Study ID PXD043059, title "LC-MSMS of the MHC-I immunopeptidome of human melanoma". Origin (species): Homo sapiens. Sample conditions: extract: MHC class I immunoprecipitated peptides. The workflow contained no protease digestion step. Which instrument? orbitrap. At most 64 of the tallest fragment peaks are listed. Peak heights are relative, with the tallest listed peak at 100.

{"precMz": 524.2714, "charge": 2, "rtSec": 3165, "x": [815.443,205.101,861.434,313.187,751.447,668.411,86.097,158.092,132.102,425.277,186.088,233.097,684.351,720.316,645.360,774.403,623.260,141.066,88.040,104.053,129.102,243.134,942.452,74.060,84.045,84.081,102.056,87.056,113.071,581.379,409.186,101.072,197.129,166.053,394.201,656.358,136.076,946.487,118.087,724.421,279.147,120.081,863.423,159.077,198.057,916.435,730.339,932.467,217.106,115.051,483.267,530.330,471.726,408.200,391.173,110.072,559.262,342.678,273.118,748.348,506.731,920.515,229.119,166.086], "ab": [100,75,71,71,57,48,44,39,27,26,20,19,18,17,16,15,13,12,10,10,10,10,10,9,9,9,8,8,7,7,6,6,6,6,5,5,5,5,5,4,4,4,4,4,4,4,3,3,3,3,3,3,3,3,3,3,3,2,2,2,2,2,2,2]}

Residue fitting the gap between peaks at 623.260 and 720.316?
The match is proline (P): gap 97.056, residue mass 97.053.

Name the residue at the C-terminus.
Leucine or isoleucine, L/I.

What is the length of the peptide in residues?
9 residues long.

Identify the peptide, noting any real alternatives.
TMM[Oxidation]SRPPVL - very high, 99%

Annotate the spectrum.
74.060	a1
86.097	immonium L/I
104.053	immonium M
132.102	y1
197.129	int. PV
205.101	a2
233.097	b2
391.173	int. M[Oxidation]SR
409.186	b7++
425.277	y4
581.379	y5
623.260	b5
668.411	y6
720.316	b6
751.447	y7-CH4SO
815.443	y7
916.435	b8
946.487	y8
Further peaks fit a co-eluting peptide: NASEDRLEL/2 at m/z 523.76, with b2 186.088, b3 273.118, y4 530.330, y5 645.360, y6 774.403, y7 861.434, y8 932.467